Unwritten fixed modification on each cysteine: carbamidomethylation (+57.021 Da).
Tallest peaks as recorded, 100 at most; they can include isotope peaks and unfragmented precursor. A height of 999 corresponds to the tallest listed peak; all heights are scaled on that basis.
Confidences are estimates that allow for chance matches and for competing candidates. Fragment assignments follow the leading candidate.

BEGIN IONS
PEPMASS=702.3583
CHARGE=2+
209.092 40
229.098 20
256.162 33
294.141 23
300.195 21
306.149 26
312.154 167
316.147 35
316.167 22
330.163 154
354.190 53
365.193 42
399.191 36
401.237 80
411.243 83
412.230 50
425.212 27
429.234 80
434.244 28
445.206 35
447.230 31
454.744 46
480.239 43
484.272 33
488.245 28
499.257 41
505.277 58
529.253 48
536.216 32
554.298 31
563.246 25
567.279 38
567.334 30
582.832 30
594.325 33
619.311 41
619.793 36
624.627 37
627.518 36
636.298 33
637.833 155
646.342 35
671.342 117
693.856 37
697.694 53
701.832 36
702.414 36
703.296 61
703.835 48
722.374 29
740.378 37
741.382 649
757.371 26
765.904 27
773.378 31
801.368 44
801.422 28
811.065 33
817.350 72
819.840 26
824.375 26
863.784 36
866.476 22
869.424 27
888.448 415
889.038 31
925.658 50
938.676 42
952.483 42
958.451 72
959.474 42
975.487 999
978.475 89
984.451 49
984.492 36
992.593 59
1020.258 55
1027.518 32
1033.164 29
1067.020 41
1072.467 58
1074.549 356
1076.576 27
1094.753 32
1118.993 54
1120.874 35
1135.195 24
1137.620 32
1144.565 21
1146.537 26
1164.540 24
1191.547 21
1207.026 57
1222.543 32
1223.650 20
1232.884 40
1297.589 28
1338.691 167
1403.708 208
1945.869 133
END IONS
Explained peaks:
- 411.243: y3
- 741.382: y6
- 888.448: y7
- 975.487: y8
- 488.245: y8²⁺
- 1074.549: y9
- 594.325: y10²⁺
- 637.833: y11²⁺
- 330.163: b3
- 429.234: b4
- 958.451: y8-NH3
- 312.154: b3-H2O
- 401.237: a4
- 693.856: prec-NH3²⁺
- 1403.708: prec
- 365.193: int QHV
Matches:
* ESLVSFAMQHVR (0.99)
Modified residues: none
Calculated monoisotopic mass: 1402.7027 Da
Bond coverage: 7 of 11
Residues whose order the peaks leave open: A7-Q9, H10-R12

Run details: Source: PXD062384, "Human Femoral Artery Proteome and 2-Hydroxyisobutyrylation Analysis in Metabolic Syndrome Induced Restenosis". Taxon: Homo sapiens. Protease for the digest: trypsin. The instrument was timsTOF Pro. Fragment peaks have been charge-reduced to 1+ wherever their charge could be determined.